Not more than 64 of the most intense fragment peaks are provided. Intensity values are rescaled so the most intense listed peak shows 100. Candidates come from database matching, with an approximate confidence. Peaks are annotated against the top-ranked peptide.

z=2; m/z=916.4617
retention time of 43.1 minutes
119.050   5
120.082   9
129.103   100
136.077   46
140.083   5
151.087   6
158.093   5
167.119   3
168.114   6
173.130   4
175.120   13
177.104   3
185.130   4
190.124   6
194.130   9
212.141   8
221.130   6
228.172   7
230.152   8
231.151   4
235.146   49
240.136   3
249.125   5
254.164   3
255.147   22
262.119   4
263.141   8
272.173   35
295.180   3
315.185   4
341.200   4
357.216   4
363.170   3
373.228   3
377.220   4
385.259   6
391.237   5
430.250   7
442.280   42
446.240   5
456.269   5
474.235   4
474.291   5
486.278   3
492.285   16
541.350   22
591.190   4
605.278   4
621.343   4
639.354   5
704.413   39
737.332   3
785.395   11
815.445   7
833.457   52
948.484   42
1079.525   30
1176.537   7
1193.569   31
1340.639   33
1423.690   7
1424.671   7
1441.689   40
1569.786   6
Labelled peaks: 175.120 = y1+, 272.173 = y2+, 385.259 = y3+, 442.280 = y4+, 541.350 = y5+, 704.413 = y6+, 833.457 = y7+, 948.484 = y8+, 1079.525 = y9+, 1193.569 = y10+, 1340.639 = y11+, 1441.689 = y12+, 1569.786 = y13+, 785.395 = y13++, 263.141 = b2+, 391.237 = b3+, 492.285 = b4+, 639.354 = b5+, 158.093 = y1-NH3+, 254.164 = y2-H2O+, 255.147 = y2-NH3+, 815.445 = y7-H2O+, 1176.537 = y10-NH3+, 1424.671 = y12-NH3+, 373.228 = b3-H2O+, 621.343 = b5-H2O+, 235.146 = a2+, 212.141 = int(KT-H2O), 221.130 = int(TF-CO), 228.172 = int(VK), 230.152 = int(KT), 249.125 = int(TF), 262.119 = int(FN), 363.170 = int(TFN), 377.220 = int(KTF), 120.082 = immonium F, 136.077 = immonium Y
Suggested sequence: YVKTFNMDEYVGLPR (confidence 99%)
Mods: none; Molecular formula: C84H126N20O24S; Calculated mass: 1830.8975 Da; Mass error: +6.2 ppm; Bonds covered: 13 of 14; Order not fixed by the main ion series: Y1-V2

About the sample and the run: Species of origin: Homo sapiens. For digestion, trypsin was used. Fragmentation was done with HCD.